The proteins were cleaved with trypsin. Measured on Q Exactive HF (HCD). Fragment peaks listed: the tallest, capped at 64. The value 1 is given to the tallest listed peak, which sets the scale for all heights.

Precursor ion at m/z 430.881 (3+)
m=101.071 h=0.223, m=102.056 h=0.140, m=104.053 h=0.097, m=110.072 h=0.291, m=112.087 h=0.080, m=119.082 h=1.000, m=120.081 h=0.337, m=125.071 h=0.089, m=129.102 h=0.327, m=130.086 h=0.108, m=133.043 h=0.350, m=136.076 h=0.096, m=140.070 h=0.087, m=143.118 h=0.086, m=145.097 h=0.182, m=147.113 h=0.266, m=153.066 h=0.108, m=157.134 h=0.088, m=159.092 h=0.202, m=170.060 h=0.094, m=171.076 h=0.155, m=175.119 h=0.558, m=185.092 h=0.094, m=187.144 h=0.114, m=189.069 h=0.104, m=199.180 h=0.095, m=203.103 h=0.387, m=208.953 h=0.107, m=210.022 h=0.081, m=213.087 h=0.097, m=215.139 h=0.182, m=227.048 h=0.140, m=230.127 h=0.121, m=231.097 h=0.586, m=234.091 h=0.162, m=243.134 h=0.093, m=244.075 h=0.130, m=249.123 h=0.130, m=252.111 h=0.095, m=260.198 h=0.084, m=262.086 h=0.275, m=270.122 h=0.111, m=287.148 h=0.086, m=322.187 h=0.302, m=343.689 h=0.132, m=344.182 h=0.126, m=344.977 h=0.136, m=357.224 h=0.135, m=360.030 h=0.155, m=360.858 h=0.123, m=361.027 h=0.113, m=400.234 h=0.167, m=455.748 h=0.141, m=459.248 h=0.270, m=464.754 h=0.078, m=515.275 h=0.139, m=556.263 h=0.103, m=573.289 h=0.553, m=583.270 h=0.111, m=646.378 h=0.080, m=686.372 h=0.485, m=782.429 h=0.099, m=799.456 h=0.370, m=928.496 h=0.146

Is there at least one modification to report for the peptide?
Affirmative: carbamidomethylation on C2.

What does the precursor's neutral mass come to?
1289.621 Da, obtained as 3 × (m/z − 1.00728).

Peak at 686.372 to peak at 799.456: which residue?
The interval measures 113.084 and matches leucine or isoleucine (L/I), residue mass 113.084.

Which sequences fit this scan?
TC(cam)TELLNHFR
P(correct): 0.99

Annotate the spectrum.
immonium E	102.056
immonium H	110.072
immonium R-NH3	112.087
immonium F	120.081
immonium C(cam)	133.043
y1	175.119
internal TE-CO	203.103
internal TE-H2O	213.087
internal EL-CO	215.139
y3²⁺	230.127
internal TE	231.097
a2	234.091
internal EL	243.134
b2-H2O	244.075
internal NH	252.111
b2	262.086
y4²⁺	287.148
y2	322.187
y5²⁺	343.689
internal TEL	344.182
y6²⁺	400.234
y7-H2O²⁺	455.748
y3	459.248
y7²⁺	464.754
y8²⁺	515.275
y4-NH3	556.263
y4	573.289
y5	686.372
y6-NH3	782.429
y6	799.456
y7	928.496

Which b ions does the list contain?
b2.

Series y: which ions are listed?
y1, y2, y3, y4, y5, y6, y7 and y8.

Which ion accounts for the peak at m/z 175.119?
m/z 175.119 is due to y1, that is, the last residue (R), charge 1+.

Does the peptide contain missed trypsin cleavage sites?
No.